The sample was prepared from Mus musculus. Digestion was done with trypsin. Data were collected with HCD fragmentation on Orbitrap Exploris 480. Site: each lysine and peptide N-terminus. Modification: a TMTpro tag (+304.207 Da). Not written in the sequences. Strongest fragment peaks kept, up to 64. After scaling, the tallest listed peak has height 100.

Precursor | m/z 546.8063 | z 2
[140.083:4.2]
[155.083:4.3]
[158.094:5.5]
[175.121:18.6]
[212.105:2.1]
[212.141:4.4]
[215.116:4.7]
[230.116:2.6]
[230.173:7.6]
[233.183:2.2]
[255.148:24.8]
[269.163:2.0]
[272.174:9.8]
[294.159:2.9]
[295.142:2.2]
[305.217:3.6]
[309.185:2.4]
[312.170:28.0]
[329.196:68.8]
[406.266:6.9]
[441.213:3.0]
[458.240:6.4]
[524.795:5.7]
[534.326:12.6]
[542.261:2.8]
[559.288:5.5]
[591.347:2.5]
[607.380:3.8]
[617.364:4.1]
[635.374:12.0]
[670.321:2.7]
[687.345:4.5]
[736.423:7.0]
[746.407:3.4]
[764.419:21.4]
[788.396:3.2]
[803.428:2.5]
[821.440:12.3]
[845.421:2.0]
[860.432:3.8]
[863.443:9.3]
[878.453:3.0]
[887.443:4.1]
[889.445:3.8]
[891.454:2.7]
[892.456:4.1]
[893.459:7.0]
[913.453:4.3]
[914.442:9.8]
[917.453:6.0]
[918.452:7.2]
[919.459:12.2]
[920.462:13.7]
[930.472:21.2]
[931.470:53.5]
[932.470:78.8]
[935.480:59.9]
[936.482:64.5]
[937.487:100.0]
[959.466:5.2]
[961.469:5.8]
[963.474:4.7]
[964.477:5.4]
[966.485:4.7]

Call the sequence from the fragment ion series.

From precursor m/z 546.8063 and charge 2+, the neutral mass comes to 1091.598 Da.

y series, C-terminal end first, starting from the mass of water plus a proton (19.018):
y1 175.121: +156.103 = R
y2 272.174: +97.053 = P
y3 329.196: +57.022 = G
y4 458.240: +129.044 = E
y5 559.288: +101.048 = T
y6 687.345: +128.057 = Q
From the last y ion to the intact peptide (MH+): 405.26 = T with the terminal +304.21

Reading the b ions from the N-terminus, with a proton (1.007) as the start:
b1 406.266: +405.259 = T with the terminal +304.21
b2 534.326: +128.060 = Q
b3 635.374: +101.048 = T
b4 764.419: +129.045 = E
b5 821.440: +57.021 = G
Between the last b ion and the whole peptide (MH+ - H2O): 253.15 = a gap that may be P + R (this step gives no order)

Match: TQTEGPR, calculated mass 1091.590 Da.

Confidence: very strong, 99%
Peak annotations: y3 (329.20); y3-NH3 (312.17); y2-NH3 (255.15); b4 (764.42); y1 (175.12); b2 (534.33); b5 (821.44); b3 (635.37); y2 (272.17); a4 (736.42); b1 (406.27); y4 (458.24); y5 (559.29); y1-NH3 (158.09); y6 (687.35); b3-H2O (617.36); a3 (607.38); intact tag (305.22); b4-H2O (746.41); y4-NH3 (441.21); y5-NH3 (542.26); y6-NH3 (670.32); b5-H2O (803.43)